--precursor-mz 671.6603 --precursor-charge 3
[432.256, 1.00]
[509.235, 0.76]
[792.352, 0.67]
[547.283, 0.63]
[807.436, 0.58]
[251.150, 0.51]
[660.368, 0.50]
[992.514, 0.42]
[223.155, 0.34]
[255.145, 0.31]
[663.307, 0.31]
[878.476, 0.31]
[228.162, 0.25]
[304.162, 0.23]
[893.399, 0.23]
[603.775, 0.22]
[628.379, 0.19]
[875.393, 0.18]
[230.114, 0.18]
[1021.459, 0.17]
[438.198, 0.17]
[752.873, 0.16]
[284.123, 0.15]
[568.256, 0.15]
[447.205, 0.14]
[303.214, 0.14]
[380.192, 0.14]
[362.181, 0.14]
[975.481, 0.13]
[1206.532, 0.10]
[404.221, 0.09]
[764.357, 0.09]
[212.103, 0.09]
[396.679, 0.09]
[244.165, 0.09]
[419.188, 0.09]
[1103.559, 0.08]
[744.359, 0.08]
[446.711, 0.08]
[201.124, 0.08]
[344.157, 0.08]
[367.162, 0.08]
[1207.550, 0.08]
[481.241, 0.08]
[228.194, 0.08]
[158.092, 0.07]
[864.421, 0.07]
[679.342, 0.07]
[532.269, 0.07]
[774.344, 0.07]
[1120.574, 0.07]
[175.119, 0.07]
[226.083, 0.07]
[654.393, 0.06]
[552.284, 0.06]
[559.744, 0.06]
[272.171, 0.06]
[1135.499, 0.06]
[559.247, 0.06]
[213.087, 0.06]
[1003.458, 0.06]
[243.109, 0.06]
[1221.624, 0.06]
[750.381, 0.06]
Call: HLEEPGETQNAFLN(deam)ERK, probability 99%
Formula: C86H133N25O31; Theoretical neutral mass: 2011.9599 Da; Share of listed intensity explained: 80%; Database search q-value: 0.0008; Protein: Secretogranin-1 (CHGB, P05060); Residues: 187-203; Organism: Homo sapiens
Annotated peaks: 432.256 (y3), 509.235 (b4), 792.352 (b7), 547.283 (y4), 807.436 (y6), 251.150 (b2), 660.368 (y5), 992.514 (y8), 223.155 (a2), 663.307 (b6), 878.476 (y7), 893.399 (b8), 603.775 (b11²⁺), 875.393 (b8-H2O), 230.114 (internal TQ), 1021.459 (b9), 438.198 (b8-H2O²⁺), 752.873 (y13²⁺), 284.123 (internal EPG), 568.256 (b10²⁺), 447.205 (b8²⁺), 303.214 (y2), 380.192 (b3), 362.181 (b3-H2O), 975.481 (y8-NH3), 1206.532 (b11), 404.221 (y6²⁺), 764.357 (a7), 212.103 (internal TQ-H2O), 396.679 (b7²⁺), 744.359 (y13-NH3²⁺), 344.157 (internal TQN), 481.241 (a4), 774.344 (b7-H2O), 1120.574 (y9), 559.744 (b10-NH3²⁺), 1135.499 (b10), 559.247 (b10-H2O²⁺), 243.109 (internal QN), 1221.624 (y10)

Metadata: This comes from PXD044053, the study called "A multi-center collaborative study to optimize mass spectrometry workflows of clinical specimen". Biological source: Homo sapiens. Round-robin benchmarking of clinical proteomics workflows: six laboratories analysed the same pooled human plasma and cerebrospinal fluid samples with their own best-practice sample preparation and LC-MS setups, in two rounds before and after sharing protocols. Workflows were compared for identifications, data completeness, retention time and quantitative precision, and inter-laboratory reproducibility. The peptides result from digestion with trypsin. Dissociation method: HCD.